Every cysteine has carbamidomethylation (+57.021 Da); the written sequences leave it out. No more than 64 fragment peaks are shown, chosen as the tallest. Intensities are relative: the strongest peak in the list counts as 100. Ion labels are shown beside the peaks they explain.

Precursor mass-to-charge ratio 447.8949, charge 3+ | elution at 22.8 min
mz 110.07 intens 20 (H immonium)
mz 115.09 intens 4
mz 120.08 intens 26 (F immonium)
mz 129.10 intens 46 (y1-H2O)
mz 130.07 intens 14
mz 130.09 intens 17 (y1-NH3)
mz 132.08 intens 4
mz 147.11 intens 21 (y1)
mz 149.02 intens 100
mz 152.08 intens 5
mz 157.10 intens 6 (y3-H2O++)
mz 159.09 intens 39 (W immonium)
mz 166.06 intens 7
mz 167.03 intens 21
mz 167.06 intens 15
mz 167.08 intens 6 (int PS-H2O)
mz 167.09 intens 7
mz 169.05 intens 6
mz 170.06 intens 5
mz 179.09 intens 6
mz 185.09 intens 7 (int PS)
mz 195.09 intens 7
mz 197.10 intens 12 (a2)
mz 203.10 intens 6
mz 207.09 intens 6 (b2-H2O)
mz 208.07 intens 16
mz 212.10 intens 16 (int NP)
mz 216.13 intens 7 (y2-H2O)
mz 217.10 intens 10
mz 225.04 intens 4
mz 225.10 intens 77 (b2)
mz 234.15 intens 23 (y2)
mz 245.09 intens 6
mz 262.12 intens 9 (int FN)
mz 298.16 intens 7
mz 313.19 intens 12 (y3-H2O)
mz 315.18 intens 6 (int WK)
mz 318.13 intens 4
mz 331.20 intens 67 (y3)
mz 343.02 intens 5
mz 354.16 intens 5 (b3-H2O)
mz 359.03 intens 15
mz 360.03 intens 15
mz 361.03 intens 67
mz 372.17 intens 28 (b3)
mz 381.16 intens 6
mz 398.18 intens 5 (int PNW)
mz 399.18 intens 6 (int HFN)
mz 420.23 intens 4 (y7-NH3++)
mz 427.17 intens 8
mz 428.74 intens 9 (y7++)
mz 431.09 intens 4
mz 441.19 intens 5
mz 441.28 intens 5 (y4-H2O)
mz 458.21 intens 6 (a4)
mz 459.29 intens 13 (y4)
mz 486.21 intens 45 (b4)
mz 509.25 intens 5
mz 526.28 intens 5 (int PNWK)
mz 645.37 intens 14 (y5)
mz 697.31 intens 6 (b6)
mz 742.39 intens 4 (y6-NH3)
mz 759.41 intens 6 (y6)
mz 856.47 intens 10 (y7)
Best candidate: SHFNPNWKPSK
Reliability: 99%
Formula: C62H88N18O16 | Error: +0.2 ppm | Share of listed intensity explained: 61% | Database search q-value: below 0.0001 | Organism: Dicentrarchus labrax

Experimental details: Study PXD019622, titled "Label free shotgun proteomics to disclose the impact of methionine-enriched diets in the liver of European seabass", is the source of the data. Species sampled: Dicentrarchus labrax. Sample conditions: material: liver; time: 85 days of feeding. Protein digestion was performed with trypsin. The instrument in this experiment was Q Exactive.